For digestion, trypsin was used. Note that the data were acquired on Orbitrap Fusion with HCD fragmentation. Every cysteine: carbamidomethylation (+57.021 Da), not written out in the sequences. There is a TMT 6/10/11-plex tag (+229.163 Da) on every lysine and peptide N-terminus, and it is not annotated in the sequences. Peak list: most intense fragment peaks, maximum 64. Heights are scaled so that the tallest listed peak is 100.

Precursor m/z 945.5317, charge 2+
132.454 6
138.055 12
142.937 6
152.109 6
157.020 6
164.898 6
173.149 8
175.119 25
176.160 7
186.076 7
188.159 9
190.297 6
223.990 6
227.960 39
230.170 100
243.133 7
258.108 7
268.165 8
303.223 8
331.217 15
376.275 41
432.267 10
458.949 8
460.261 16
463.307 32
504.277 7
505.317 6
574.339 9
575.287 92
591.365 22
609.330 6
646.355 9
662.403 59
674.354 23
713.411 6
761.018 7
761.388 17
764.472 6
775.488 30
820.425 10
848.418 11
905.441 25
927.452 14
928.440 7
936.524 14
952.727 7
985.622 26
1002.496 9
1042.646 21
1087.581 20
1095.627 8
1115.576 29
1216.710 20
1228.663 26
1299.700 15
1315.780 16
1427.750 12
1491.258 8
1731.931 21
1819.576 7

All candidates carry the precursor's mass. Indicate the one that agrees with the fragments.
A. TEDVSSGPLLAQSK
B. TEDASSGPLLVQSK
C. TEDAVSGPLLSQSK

Answer: A

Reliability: 99%
Fragment annotation: 230.17 = tag ion | 268.17 = int. GPL | 303.22 = a1 | 331.22 = b1 | 376.28 = y1 | 432.27 = a2 | 460.26 = b2 | 463.31 = y2 | 574.34 = y3-NH3 | 575.29 = b3 | 591.37 = y3 | 662.40 = y4 | 674.35 = b4 | 761.39 = b5 | 775.49 = y5 | 820.43 = a6 | 848.42 = b6 | 905.44 = b7 | 936.52 = precursor-H2O^2 | 985.62 = y7 | 1002.50 = b8 | 1042.65 = y8 | 1087.58 = a9 | 1115.58 = b9 | 1216.71 = y10 | 1228.66 = b10 | 1299.70 = b11 | 1315.78 = y11 | 1427.75 = b12